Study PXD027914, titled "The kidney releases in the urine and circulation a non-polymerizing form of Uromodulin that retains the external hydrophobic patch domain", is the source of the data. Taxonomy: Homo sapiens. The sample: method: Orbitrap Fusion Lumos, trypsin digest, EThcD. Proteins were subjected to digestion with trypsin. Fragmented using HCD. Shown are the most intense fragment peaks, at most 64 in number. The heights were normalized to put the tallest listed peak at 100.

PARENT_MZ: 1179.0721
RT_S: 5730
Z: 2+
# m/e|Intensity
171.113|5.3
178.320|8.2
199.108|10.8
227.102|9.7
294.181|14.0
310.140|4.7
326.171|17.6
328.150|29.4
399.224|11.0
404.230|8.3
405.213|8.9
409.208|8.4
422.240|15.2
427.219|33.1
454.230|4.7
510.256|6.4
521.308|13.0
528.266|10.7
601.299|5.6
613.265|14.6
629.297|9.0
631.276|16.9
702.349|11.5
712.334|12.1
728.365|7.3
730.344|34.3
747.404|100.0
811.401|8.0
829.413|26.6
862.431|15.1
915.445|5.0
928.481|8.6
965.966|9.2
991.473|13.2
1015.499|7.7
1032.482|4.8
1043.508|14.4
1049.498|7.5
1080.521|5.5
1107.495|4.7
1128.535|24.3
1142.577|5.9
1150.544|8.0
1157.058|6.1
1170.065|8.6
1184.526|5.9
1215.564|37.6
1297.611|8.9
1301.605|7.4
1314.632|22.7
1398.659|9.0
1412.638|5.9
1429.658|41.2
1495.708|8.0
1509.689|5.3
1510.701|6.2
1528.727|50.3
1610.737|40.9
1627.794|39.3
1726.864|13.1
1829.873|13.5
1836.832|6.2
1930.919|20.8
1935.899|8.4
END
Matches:
#1 TPEVTCVVVDVSHEDPEVQFK - 0.99
PTMs: none
Elemental formula: C103H161N25O36S
Precursor mass error: +1.7 ppm
Matched intensity: 92%
Cleavages seen: 17 of 20
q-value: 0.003
Neutral mass: 2356.130 Da
Order not shown by the fragments: T1-P2, P16-E17, F20-K21
Peak identities:
171.11 → a2
199.11 → b2
227.10 → int PE
294.18 → y2
310.14 → b3-H2O
326.17 → int PEV
328.15 → b3
399.22 → a4
404.23 → y3-H2O
405.21 → y3-NH3
409.21 → b4-H2O
422.24 → y3
427.22 → b4
454.23 → int PEVQ
510.26 → b5-H2O
521.31 → y4
528.27 → b5
601.30 → int PEVQF
613.27 → b6-H2O
629.30 → int PEVTCV
631.28 → b6
702.35 → a7
712.33 → b7-H2O
730.34 → b7
747.40 → y6
811.40 → b8-H2O
829.41 → b8
862.43 → y7
915.45 → y16²⁺
928.48 → b9
965.97 → y17²⁺
991.47 → y8
1015.50 → y18²⁺
1032.48 → b19²⁺
1043.51 → b10
1128.54 → y9
1142.58 → b11
1170.07 → precursor-H2O²⁺
1215.56 → y10
1297.61 → y11-NH3
1314.63 → y11
1412.64 → y12-NH3
1429.66 → y12
1495.71 → b14
1528.73 → y13
1610.74 → b15
1627.79 → y14
1726.86 → y15
1829.87 → y16
1836.83 → b17
1930.92 → y17
1935.90 → b18